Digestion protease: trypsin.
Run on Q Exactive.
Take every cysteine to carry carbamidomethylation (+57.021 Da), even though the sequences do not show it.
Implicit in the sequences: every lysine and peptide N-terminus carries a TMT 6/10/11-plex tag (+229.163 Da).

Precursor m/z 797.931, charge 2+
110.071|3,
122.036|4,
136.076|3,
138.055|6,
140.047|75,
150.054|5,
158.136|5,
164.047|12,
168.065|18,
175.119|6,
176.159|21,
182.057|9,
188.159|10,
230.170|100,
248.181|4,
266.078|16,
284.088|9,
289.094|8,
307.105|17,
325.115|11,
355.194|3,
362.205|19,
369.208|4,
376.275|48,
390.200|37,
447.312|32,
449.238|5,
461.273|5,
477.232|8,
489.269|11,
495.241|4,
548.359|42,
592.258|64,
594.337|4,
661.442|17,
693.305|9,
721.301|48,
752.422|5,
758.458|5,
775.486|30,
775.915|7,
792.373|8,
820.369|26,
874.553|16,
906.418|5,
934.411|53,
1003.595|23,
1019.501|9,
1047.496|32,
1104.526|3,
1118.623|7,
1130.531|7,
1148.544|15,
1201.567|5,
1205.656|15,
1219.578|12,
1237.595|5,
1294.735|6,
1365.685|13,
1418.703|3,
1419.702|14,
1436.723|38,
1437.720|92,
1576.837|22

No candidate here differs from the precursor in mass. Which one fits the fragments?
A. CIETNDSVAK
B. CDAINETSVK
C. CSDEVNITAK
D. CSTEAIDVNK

CSDEVNITAK, choice C.

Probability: 99%
Explained peaks: 230.170: cleaved tag | 362.205: a1 | 376.275: y1 | 390.200: b1 | 447.312: y2 | 449.238: a2 | 477.232: b2 | 548.359: y3 | 592.258: b3 | 661.442: y4 | 693.305: a4 | 721.301: b4 | 758.458: y5-NH3 | 775.486: y5 | 792.373: a5 | 820.369: b5 | 874.553: y6 | 906.418: a6 | 934.411: b6 | 1003.595: y7 | 1019.501: a7 | 1047.496: b7 | 1118.623: y8 | 1130.531: b8-H2O | 1148.544: b8 | 1201.567: b9-H2O | 1205.656: y9 | 1219.578: b9